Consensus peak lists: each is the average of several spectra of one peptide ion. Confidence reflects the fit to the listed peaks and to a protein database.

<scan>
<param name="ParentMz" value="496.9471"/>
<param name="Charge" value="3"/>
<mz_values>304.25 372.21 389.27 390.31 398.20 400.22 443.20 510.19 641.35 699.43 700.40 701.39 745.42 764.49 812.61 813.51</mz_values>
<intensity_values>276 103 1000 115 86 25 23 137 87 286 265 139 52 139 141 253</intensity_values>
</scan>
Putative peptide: EISSELLNTILTR
Posterior probability: 60%
Labelled peaks: 389.27: y3, 372.21: y3-NH3, 699.43: y6-H2O, 813.51: y7-NH3, 400.22: b4-NH3, 641.35: b6-H2O, 390.31: y3 isotope

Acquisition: Organism(s): Escherichia coli. The fragmentation method was HCD. Fragment tolerance: 0.5 m/z.